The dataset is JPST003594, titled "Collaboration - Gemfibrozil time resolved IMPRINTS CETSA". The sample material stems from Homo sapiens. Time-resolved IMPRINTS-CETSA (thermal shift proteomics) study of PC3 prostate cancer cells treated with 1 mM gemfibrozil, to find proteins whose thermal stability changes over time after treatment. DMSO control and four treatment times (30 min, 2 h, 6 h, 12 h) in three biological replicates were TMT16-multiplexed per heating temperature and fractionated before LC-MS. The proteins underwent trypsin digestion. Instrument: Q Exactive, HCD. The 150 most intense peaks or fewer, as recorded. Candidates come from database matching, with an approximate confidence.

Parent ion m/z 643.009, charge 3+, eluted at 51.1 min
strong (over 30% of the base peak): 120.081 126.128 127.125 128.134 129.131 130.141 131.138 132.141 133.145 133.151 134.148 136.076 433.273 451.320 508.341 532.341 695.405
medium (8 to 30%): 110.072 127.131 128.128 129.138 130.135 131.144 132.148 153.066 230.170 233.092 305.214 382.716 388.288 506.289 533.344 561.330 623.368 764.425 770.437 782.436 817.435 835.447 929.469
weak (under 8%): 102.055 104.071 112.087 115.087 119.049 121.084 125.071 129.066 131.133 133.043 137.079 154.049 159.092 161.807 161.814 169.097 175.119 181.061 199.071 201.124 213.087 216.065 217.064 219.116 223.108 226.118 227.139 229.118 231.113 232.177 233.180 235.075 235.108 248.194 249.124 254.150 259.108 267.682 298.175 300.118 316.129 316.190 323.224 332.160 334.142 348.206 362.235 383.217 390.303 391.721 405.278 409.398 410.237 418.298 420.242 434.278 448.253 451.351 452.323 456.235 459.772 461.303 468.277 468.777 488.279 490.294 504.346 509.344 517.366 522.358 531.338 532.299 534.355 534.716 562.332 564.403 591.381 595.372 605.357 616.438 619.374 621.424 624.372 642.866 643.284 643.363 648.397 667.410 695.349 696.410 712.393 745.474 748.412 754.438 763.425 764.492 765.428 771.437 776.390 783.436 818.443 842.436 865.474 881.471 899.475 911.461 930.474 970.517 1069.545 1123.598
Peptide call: (tmtpro)-GAVYSM(ox)VEFN(deam)GK(tmtpro)
Confidence: confident
Next best: -
Formula: C74[13C]14H137N15[15N]4O26S
Share of listed intensity explained: 78%
Bond coverage: 11 of 11
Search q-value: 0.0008
From protein: DNA damage-binding protein 1 (DDB1, Q16531)
Residues: 868-879
Organism: Homo sapiens
Residues whose order the peaks leave open: none
Assignments:
102.055	E immonium
120.081	F immonium
121.084	F immonium 13C
126.128	reporter
127.125	reporter
127.131	reporter
128.128	reporter
128.134	reporter
129.131	reporter
129.138	reporter
130.135	reporter
130.141	reporter
131.133	reporter
131.138	reporter
131.144	reporter
132.141	reporter
132.148	reporter
133.145	reporter
133.151	reporter
134.148	reporter
136.076	Y immonium
137.079	Y immonium 13C
201.124	internal VE-CO
217.064	internal SM(ox)-H2O
229.118	internal VE
235.075	internal SM(ox)
305.214	whole tag
334.142	internal SM(ox)V
362.235	b1
405.278	a2
433.273	b2
434.278	b2 13C
451.320	y1
452.323	y1 13C
504.346	a3
508.341	y2
509.344	y2 13C
532.341	b3
533.344	b3 13C
605.357	y3-H2O
623.368	y3
624.372	y3 13C
667.410	a4
695.405	b4
696.410	b4 13C
754.438	a5
764.425	b5-H2O
765.428	b5-H2O 13C
770.437	y4
771.437	y4 13C
782.436	b5
783.436	b5 13C
865.474	b6-CH4SO
881.471	y5-H2O
899.475	y5
911.461	b6-H2O
929.469	b6
930.474	b6 13C